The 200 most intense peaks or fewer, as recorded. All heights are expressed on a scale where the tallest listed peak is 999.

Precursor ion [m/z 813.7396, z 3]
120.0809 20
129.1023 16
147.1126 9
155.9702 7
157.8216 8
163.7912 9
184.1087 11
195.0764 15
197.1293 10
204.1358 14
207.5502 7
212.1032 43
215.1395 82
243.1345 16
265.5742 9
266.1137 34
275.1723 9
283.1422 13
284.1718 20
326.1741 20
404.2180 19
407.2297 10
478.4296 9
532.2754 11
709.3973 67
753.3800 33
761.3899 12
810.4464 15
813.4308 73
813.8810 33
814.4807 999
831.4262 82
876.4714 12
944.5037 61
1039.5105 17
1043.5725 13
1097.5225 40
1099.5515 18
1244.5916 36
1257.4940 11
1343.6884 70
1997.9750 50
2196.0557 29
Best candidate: ELTVSDKPEPVFGDDTPQSIHK, probability 90%
Calculated monoisotopic mass: 2438.1965 Da
Explained intensity: 17%
Source protein: Nesprin-1-like isoform X1 (LOC113497210, A0A7E5VVT2)
Protein positions: 12882-12903
Species: Trichoplusia ni
Measured neutral mass: 2438.197 Da
Stretches of unproven order: E1-L2, T3-V11, G13-D15, P17-I20
Marked peaks: 120.0809 immonium F, 129.1023 y1-H2O+, 147.1126 y1+, 215.1395 a2+, 243.1345 b2+, 284.1718 y2+, 326.1741 b3-H2O+, 709.3973 y6+, 810.4464 y7+, 1039.5105 y19-H2O++, 1097.5225 y10+, 1244.5916 y11+

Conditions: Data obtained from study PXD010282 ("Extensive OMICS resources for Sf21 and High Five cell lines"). Species listed for the study: Spodoptera frugiperda and Trichoplusia ni. Sample conditions: strain: High Five; material: cells; extract: tryptic peptides, high pH reversed-phase prefractionated; method: MaxQuant Andromeda peak list, HCD FTMS. The proteins underwent trypsin digestion. Charge deconvolution was applied to those fragments whose charge was readable.